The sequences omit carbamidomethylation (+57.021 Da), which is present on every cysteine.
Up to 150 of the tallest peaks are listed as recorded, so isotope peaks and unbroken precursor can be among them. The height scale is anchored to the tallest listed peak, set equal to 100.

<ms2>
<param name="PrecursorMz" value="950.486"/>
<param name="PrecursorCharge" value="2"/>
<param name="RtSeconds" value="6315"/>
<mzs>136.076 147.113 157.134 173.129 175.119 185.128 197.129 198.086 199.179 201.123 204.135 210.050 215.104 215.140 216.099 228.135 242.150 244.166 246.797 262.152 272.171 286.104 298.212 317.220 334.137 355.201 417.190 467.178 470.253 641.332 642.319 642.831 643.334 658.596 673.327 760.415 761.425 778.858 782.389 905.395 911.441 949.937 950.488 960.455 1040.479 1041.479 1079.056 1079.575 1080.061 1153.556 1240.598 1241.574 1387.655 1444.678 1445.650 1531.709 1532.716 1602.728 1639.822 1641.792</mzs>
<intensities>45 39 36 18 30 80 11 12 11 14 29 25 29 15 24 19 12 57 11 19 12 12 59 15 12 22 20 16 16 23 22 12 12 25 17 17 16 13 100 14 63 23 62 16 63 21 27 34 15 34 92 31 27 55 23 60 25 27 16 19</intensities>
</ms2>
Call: ALLASGFSLEEPQSHASR, probability 99%
Modified residues: none | Matched intensity: 51% | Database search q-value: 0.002 | Protein: Heat shock protein 90 (hsp-90, Q18688) | Protein positions: 640-657 | Organism: Caenorhabditis elegans | Specificity: one end was not made by the enzyme
Explained peaks:
* 157.13 = a2
* 173.13 = internal-SL-CO
* 175.12 = y1
* 185.13 = b2
* 198.09 = internal-QS-H2O
* 201.12 = internal-SL
* 216.10 = internal-QS
* 262.15 = y2
* 298.21 = b3
* 470.25 = y4
* 782.39 = y7
* 911.44 = y8
* 1040.48 = y9
* 1041.48 = y9 isotope
* 1153.56 = y10
* 1240.60 = y11
* 1387.66 = y12
* 1444.68 = y13
* 1531.71 = y14
* 1532.72 = y14 isotope
* 1602.73 = y15

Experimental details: The study's record names Caenorhabditis elegans and Homo sapiens. Peptides were generated by digestion with trypsin. Mass spectrometer: Q Exactive HF. Fragmentation method: HCD.